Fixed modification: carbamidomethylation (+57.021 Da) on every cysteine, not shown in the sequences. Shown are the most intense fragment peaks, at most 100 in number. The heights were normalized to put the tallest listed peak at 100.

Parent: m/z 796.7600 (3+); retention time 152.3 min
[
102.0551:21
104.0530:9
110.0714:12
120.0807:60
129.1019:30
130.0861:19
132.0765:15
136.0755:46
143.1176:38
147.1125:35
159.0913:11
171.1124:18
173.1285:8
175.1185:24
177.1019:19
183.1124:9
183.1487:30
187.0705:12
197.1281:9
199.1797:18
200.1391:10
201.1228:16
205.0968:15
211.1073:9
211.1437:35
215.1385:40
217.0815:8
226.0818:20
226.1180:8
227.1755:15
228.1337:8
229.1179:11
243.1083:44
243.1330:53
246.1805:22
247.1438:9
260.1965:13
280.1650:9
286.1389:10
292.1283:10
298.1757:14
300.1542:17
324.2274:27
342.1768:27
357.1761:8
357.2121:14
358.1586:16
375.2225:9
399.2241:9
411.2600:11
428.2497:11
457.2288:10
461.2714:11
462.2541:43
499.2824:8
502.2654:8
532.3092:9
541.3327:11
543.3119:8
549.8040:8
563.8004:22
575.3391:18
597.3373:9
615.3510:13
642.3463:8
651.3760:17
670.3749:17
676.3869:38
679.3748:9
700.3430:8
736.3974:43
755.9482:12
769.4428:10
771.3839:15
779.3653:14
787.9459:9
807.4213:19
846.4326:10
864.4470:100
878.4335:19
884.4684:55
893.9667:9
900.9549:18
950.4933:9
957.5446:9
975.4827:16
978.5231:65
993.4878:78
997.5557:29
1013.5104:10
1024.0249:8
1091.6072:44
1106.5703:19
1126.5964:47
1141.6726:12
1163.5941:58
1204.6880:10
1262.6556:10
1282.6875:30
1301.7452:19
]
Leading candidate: LEDVKDALIEVGIEGMTISEVK 99%
PTMs: none; Cleavages seen: 19 of 21; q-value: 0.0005; Precursor neutral mass: 2387.258 Da
Interpreted peaks: y1 (147.1125), y2 (246.1805), y3 (375.2225), y4 (462.2541), y5 (575.3391), y6 (676.3869), y7 (807.4213), y8 (864.4470), y9 (993.4878), y10 (1106.5703), y11 (1163.5941), y12 (1262.6556), b2 (243.1330), b3 (358.1586), b4 (457.2288), b6 (700.3430), b7 (771.3839), b8 (884.4684), b9 (997.5557), b9 2+ (499.2824), b10 (1126.5964), b10 2+ (563.8004), b12 (1282.6875), y1-H2O (129.1019), y1-NH3 (130.0861), y3-H2O (357.2121), y8-H2O (846.4326), y9-H2O (975.4827), y17-NH3 2+ (893.9667), a2 (215.1385), internal-GI-CO (143.1176), internal-GI (171.1124), internal-IS-CO (173.1285), internal-IS-H2O (183.1124), internal-DA (187.0705), internal-LI-CO (199.1797), internal-IS (201.1228), internal-EV-H2O (211.1073), internal-SE (217.0815), internal-LI (227.1755), internal-EV (229.1179), internal-EVG (286.1389), internal-DAL (300.1542), internal-GIEG (357.1761), internal-IEVG (399.2241), internal-KDAL (428.2497), immonium E (102.0551), immonium M (104.0530)

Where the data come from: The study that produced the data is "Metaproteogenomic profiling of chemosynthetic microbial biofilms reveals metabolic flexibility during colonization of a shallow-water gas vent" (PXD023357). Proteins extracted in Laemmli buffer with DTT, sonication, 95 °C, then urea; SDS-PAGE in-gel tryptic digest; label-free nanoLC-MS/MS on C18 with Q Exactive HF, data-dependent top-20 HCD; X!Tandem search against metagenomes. Sample details: organism: microbial mat metagenome (Epsilon- and Gammaproteobacteria); material: filamentous microbial biofilm; setting: shallow-water marine gas vent, about 3 m depth; extract: total protein, Laemmli buffer and urea, in-gel trypsin digest; method: label-free nanoLC-MS/MS, C18, Q Exactive HF, data-dependent acquisition. The peptides result from digestion with trypsin.